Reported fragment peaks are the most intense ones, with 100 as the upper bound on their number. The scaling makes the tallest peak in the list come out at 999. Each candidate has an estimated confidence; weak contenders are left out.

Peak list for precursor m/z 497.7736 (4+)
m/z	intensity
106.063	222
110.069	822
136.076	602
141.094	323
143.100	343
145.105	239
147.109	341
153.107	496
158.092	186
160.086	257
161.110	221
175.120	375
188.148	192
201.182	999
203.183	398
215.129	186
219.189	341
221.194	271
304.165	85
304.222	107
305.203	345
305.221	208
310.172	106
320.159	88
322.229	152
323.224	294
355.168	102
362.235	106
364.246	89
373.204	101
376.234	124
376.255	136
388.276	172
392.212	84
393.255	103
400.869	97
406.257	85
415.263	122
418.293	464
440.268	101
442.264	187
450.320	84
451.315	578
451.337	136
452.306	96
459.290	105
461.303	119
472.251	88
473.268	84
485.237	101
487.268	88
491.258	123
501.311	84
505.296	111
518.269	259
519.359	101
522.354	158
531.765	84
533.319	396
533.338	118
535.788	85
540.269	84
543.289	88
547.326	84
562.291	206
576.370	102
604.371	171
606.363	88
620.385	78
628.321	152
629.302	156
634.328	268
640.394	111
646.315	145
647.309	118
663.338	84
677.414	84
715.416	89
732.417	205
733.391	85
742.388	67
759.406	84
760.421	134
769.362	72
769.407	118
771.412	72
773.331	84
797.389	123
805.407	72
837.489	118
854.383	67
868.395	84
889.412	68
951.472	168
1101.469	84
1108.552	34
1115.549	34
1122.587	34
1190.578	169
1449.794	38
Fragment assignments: imm. H = 110.07, imm. Y = 136.08, b1 = 376.26, y1 = 451.32, b2 = 505.30, y2 = 522.35, b6++ = 531.77, b3 = 634.33, y9-H2O++ = 733.39, y9++ = 742.39, a4 = 769.41, b4 = 797.39, b7 = 1190.58
Rank 1: (itraq8)-AEEYHQQYLAK(itraq8) - 0.99
PTMs: an iTRAQ 8-plex tag on the N-terminus and an iTRAQ 8-plex tag on K11
Chemical formula: C76[13C]14H138N22[15N]2O26
Monoisotopic mass: 1987.0624 Da
Precursor error: +1.4 ppm
Matched intensity: 19%
From protein: peptide-methionine (S)-S-oxide reductase (Ahy_A07g031300, A0A444YF45)
Position in protein: 170-180

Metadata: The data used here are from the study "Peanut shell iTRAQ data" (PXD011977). Species: Arachis hypogaea. Sample conditions: run type: fraction series; material: shell; extract: high-pH reversed-phase peptide fraction; itraq channels: mixed treatment conditions. The digestion used trypsin. Instrument of acquisition: TripleTOF 5600.